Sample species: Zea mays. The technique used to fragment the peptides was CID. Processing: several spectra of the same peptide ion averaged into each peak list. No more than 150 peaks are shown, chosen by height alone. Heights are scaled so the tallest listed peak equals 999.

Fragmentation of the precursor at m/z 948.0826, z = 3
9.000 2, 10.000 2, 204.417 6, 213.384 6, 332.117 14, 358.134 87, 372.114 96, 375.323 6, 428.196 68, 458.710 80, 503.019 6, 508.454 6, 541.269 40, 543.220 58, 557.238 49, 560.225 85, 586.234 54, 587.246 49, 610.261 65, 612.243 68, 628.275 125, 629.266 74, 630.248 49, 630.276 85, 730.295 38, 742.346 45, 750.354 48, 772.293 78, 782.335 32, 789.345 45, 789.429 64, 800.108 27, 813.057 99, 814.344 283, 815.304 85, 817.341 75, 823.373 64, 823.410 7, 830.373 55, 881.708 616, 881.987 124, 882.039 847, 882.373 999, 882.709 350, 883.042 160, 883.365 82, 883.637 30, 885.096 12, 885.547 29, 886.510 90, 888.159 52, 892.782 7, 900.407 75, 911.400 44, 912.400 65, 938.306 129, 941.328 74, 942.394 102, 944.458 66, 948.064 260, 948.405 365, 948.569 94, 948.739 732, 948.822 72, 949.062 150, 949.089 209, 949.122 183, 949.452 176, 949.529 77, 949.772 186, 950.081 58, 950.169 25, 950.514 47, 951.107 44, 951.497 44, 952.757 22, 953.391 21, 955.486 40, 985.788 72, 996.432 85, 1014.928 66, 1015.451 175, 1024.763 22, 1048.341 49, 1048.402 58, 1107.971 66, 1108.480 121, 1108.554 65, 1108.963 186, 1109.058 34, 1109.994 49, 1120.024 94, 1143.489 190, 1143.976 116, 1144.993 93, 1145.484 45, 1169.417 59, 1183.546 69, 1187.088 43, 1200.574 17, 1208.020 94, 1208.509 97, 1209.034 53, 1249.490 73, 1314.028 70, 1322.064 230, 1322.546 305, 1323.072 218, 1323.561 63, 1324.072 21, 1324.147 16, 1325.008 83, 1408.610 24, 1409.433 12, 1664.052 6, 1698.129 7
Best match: AQPMEAWPSGGVATQGDDQSSSGGGEHAK
Estimated confidence: 90%
Intensity explained: 59%; Stretches of unproven order: A1-Q2, P3-M4, S9-T14, Q15-Q19, S22-G24, G25-K29
Identified fragments:
int PME	358.134
b4	428.196
y10^2	458.710
y5	541.269
b5	557.238
b6-18	610.261
b6	628.275
y13-17^2	629.266
y15^2	730.295
y8	742.346
y16-17^2	772.293
b7	814.344
y27^3	881.708
y27^3 13C	882.039
y27^3 13C2	882.373
y27^3 13C3	882.709
b8	911.400
parent-17^3	942.394
parent^3	948.064
parent^3 13C	948.405
parent^3 13C2	948.739
parent^3 13C3	949.062
parent^3 13C3	949.089
y22^2	1014.928
y23^2	1107.971
y23^2 13C	1108.480
y23^2 13C2	1108.963
y24^2	1143.489
y24^2 13C	1143.976
y25^2	1208.020
y25^2 13C	1208.509
y27^2	1322.064
y27^2 13C	1322.546